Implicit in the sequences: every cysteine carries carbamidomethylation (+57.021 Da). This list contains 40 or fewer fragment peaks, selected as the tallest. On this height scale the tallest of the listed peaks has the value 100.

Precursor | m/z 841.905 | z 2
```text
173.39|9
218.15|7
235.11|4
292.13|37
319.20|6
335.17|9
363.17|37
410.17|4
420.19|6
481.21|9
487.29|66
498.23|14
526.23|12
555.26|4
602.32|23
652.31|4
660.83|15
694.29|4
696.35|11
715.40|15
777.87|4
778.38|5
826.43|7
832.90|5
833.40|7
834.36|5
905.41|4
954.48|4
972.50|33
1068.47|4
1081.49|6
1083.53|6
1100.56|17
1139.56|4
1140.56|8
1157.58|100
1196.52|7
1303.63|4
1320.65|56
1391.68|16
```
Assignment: GAYAYGQEQLDPATAK
Probability: 0.99
Other possibilities: n/a
PTMs: none; Chemical formula: C74H111N19O26; Cleavages seen: 10 of 15; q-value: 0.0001; Protein match: D-arabitol-phosphate dehydrogenase (FEAC_14390, A0A0D8FX06); Organism: Ferrimicrobium acidiphilum; Measured neutral mass: 1681.795 Da
Identified fragments: 218.15: y2, 235.11: internal AY, 292.13: b3, 319.20: y3, 335.17: a4, 363.17: b4, 420.19: internal AYGQ, 487.29: y5, 498.23: a5, 526.23: b5, 602.32: y6, 652.31: y12-NH3^2, 660.83: y12^2, 696.35: y13^2, 715.40: y7, 826.43: y8-NH3, 832.90: precursor-H2O^2, 833.40: precursor-H2O^2 iso1, 954.48: y9-H2O, 972.50: y9, 1081.49: b10, 1083.53: y10-NH3, 1100.56: y10, 1140.56: y11-NH3, 1157.58: y11, 1196.52: b11, 1303.63: y12-NH3, 1320.65: y12, 1391.68: y13

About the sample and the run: Source species: Ferrimicrobium acidiphilum DSM 19497. Experimental condition: run type: fraction series; strain: DSM 19497; material: cells; fraction: basic reverse phase fraction 05. The protease here was trypsin. Instrument and fragmentation method: Orbitrap Fusion, HCD.